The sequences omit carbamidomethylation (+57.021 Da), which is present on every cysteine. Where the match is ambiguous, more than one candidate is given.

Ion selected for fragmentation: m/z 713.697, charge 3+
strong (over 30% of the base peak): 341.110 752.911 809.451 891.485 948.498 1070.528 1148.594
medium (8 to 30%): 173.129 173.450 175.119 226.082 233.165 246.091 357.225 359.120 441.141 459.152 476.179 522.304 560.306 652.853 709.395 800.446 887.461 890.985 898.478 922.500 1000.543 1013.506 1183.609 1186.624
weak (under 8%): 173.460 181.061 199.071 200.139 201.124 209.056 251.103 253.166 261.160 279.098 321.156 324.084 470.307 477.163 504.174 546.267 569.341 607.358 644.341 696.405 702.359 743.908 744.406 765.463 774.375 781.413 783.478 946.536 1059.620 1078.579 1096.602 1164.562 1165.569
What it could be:
1. ENDYLSIRPEIGTELAYR, probability 99%
Modifications: none | Molecular formula: C94H147N25O32 | Calculated monoisotopic mass: 2138.0644 Da | From protein: Outer membrane autotransporter barrel domain protein (HMPREF0397_0489, D5RBA4) | Species: Fusobacterium nucleatum | Measured neutral mass: 2138.069 Da | Stretches of unproven order: E1-N2, P9-E10, I11-E14, L15-Y17
Matched peaks: 175.119 is y1 | 522.304 is y4 | 922.500 is y8 | 1148.594 is y10 | 652.853 is y11^2+ | 709.395 is y12^2+ | 752.911 is y13^2+ | 809.451 is y14^2+ | 890.985 is y15^2+ | 948.498 is y16^2+ | 359.120 is b3 | 321.156 is y2-NH3 | 644.341 is y11-NH3^2+ | 743.908 is y13-H2O^2+ | 800.446 is y14-H2O^2+ | 226.082 is b2-H2O | 341.110 is b3-H2O | 504.174 is b4-H2O | 1070.528 is b9-H2O | 173.129 is internal LS-CO | 201.124 is internal LS | 251.103 is internal DY-CO | 279.098 is internal DY | 357.225 is internal SIR | 470.307 is internal LSIR | 744.406 is y13-H2O^2+ isotope | 891.485 is y15^2+ isotope
Probably co-isolated: RVEIALTYIYGIGKPTSQK (3+, m/z 713.07): 560.306 is y5 | 569.341 is b5 | 783.478 is b7 | 946.536 is b8 | 1059.620 is b9

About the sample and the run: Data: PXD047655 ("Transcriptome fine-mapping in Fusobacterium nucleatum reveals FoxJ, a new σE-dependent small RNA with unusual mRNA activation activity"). Species sampled: Fusobacterium nucleatum subsp. nucleatum ATCC 23726. Sample details: strain: ATCC 23726; material: cells; genome: NZ_CP028109.1. Cleavage enzyme: trypsin. These are HCD spectra acquired on Orbitrap Fusion.